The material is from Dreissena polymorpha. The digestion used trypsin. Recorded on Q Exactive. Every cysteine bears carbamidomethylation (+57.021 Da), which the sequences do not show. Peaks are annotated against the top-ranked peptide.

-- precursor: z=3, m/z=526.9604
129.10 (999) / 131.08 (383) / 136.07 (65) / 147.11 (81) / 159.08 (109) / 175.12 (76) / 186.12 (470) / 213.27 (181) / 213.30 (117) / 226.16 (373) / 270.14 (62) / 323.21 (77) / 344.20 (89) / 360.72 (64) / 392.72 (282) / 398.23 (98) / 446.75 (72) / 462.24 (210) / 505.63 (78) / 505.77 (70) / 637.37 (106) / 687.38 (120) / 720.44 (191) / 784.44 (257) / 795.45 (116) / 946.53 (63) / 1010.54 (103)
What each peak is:
147.11: y1 +K
462.24: y4 +PAM(+15.99)
687.38: y6 +PK
784.44: y7 +P
392.72: y7++
1010.54: y9 +PE
505.77: y9++
159.08: b2 +SA
344.20: b4 +GK
795.45: b8
446.75: b9++ +P
129.10: y1-H2O
720.44: y7-CH4SO
360.72: y7-CH4SO++
131.08: a2
505.63: prec-CH4SO+++
323.21: int(PKP)
Leading candidate: SAGKPKPEPPKPAM(+15.99)K
Confidence in the match: near certain, 99%
Monoisotopic mass: 1577.8599 Da
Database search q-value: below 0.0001
Taxon: Dreissena polymorpha
Observed mass: 1577.859 Da
Order taken from the database: S1-A2, G3-K4, P5-K6, P7-E8, P10-K11, P12-M14